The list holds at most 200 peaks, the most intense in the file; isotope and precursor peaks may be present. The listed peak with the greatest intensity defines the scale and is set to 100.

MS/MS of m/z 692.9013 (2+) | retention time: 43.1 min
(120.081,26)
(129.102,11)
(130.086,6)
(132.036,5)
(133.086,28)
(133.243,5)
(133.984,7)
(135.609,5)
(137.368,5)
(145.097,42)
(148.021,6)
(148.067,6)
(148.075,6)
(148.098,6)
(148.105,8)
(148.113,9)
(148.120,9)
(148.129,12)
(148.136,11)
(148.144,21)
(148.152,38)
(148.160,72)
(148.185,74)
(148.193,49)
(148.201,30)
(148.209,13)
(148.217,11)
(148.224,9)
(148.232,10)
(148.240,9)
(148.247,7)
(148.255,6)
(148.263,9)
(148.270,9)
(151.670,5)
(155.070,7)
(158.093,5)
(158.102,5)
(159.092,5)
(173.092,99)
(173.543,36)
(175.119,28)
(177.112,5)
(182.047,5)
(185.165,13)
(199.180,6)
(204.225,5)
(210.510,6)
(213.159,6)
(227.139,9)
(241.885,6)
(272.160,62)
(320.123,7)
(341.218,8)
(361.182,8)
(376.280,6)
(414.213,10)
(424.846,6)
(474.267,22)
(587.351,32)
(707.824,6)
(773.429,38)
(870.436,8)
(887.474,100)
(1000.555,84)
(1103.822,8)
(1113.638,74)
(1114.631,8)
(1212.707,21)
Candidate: TAVLLNWLLGER [very strong]
PTMs: none | Chemical formula: C64H105N17O17 | Theoretical neutral mass: 1383.7874 Da | Precursor error: +0.4 ppm | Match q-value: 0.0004 | Order taken from the database: T1-A2, G10-E11
Peak assignments: 175.119 = y1 +R, 361.182 = y3 +GE, 474.267 = y4 +L, 587.351 = y5 +L, 773.429 = y6 +W, 887.474 = y7 +N, 1000.555 = y8 +L, 1113.638 = y9 +L, 1212.707 = y10 +V, 173.092 = b2 +TA, 272.160 = b3 +V, 158.093 = y1-NH3, 145.097 = a2, 185.165 = int VL-CO, 213.159 = int VL, 341.218 = int LLN, 414.213 = int LNW, 159.092 = imm(W), 1114.631 = y9 iso1

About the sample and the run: The peptides come from proteins digested with trypsin. Instrument for these spectra: Orbitrap Fusion.